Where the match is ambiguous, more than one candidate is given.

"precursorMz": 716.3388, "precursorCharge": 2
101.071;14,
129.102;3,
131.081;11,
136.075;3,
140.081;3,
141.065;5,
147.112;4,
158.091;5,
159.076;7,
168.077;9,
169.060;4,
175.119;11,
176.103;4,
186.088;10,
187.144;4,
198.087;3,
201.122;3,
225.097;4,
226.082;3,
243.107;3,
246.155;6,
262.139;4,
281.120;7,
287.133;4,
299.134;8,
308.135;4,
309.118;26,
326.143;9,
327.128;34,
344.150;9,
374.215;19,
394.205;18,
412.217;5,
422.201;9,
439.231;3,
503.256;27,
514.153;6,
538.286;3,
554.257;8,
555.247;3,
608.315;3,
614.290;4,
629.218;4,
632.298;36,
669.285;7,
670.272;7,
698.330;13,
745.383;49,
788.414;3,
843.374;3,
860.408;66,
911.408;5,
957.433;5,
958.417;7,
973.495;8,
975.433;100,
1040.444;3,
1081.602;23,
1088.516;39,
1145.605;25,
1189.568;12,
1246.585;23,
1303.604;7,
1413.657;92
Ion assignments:
101.071	a1
131.081	int GT-CO
141.065	int GT-H2O
158.091	a2
159.076	int GT
168.077	b2-H2O
169.060	b2-NH3
175.119	y1
186.088	b2
225.097	b3-H2O
226.082	b3-NH3
243.107	b3
246.155	y2
326.143	b4-H2O
327.128	b4-NH3
344.150	b4
374.215	y3
439.231	b5-H2O
503.256	y4
554.257	b6-H2O
555.247	b6-NH3
614.290	y5-H2O
632.298	y5
669.285	b7-H2O
670.272	b7-NH3
745.383	y6
843.374	y7-NH3
860.408	y7
911.408	b9-H2O
957.433	y8-H2O
958.417	y8-NH3
975.433	y8
1040.444	b10-H2O
1088.516	y9
1189.568	y10
1246.585	y11
1303.604	y12
Best hit: QGGTLDDLEEQAR 0.99
Calculated mass: 1430.6638 Da | Explained intensity: 66% | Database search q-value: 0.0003 | Residues the ladder does not order: none

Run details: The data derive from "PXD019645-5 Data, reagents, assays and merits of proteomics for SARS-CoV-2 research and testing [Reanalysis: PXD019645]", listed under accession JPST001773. The peptides result from digestion with trypsin. Analysis was carried out on Orbitrap Fusion Lumos.